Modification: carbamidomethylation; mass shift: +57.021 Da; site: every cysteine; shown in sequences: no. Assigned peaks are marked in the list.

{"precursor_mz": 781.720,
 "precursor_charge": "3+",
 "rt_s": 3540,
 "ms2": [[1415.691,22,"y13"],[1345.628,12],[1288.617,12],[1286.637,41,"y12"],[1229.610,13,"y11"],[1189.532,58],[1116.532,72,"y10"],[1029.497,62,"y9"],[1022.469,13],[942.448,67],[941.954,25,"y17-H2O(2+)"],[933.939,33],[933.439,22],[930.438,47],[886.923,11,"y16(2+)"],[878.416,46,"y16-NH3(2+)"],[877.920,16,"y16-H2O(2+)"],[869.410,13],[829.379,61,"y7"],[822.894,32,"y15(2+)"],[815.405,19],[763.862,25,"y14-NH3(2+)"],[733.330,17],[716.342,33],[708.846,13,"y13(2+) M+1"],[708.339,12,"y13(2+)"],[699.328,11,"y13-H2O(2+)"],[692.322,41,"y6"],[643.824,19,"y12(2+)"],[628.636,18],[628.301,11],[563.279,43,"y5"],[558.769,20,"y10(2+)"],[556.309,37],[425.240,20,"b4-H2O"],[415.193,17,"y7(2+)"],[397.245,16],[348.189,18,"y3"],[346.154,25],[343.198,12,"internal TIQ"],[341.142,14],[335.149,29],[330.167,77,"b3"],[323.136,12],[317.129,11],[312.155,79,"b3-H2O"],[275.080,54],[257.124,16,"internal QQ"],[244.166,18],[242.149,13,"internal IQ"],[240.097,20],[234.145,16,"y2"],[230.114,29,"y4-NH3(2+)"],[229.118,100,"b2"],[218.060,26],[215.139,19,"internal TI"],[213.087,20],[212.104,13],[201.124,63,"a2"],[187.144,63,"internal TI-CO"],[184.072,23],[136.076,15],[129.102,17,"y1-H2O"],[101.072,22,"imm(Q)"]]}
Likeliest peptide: VETIQQTQEGISSLHESQNSK (99%)
PTMs: none; Molecular formula: C96H159N29O39; Cleavages seen: 14 of 20; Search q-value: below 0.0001; From protein: Periplasmic protein (HCBAA847_1321, A0AAI8MNI8); Residues: 47-67; Species: Helicobacter cinaedi; Observed mass: 2342.138 Da; Residues the ladder does not order: V1-E2, I4-Q5, T7-Q8, S13-L14, S17-Q18, S20-K21

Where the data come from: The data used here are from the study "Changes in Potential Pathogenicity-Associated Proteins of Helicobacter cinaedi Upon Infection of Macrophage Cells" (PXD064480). organism=Helicobacter cinaedi CCUG 18818 = ATCC BAA-847. Recorded for this sample: strain: ATCC BAA-847. Enzyme: trypsin. Data acquired on Q Exactive HF.